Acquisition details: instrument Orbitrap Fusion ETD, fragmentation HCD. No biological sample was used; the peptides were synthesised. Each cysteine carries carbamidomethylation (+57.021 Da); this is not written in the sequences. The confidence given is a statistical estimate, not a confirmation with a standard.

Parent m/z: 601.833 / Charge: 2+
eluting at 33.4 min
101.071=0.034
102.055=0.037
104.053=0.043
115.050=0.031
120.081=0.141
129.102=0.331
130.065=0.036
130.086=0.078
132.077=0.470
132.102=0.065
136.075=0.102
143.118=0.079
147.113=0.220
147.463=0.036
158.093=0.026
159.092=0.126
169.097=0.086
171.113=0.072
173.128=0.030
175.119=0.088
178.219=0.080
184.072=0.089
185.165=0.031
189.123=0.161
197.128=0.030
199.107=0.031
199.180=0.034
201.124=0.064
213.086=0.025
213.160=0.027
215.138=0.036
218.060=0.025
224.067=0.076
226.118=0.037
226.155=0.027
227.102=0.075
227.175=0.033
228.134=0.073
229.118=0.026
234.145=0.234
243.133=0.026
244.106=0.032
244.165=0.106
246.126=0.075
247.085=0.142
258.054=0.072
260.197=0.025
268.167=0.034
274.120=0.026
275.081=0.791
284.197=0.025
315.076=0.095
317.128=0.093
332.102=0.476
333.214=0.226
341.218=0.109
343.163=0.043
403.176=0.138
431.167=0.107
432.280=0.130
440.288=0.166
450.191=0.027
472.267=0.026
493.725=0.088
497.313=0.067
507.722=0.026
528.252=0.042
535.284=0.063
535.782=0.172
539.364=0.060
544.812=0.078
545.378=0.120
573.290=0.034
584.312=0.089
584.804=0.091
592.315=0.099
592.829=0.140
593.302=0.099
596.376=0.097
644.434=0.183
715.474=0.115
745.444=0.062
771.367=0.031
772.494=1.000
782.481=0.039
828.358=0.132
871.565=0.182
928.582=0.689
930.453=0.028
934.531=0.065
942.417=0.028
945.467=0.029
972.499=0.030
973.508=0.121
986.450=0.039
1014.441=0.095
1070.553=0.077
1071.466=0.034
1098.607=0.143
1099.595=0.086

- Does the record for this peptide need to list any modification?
  No modification to report.

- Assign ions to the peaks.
  129.102 is y1-H2O, 130.086 is y1-NH3, 143.118 is internal-AV-CO, 147.113 is y1, 171.113 is internal-AV, 185.165 is internal-VL-CO, 213.160 is internal-VL, 218.060 is internal-CG, 228.134 is internal-VGA, 234.145 is y2, 247.085 is a2, 258.054 is b2-NH3, 275.081 is b2, 284.197 is internal-AVL, 315.076 is b3-NH3, 317.128 is internal-CGV, 332.102 is b3, 333.214 is y3, 341.218 is internal-GAVL, 403.176 is a4, 431.167 is b4, 432.280 is y4, 544.812 is y11++, 592.829 is precursor-H2O++, 644.434 is y6, 715.474 is y7, 772.494 is y8, 871.565 is y9, 928.582 is y10

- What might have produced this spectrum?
  NCGVGAVLVVSK
Match probability: 99%

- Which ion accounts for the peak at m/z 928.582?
  For m/z 928.582, the assignment is y10: the last 10 residues (GVGAVLVVSK), charge 1+.

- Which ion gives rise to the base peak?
  Ion: y8. m/z: 772.494. Corresponds to the last 8 residues (GAVLVVSK), charge 1+.

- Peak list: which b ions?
  b2, b3 and b4.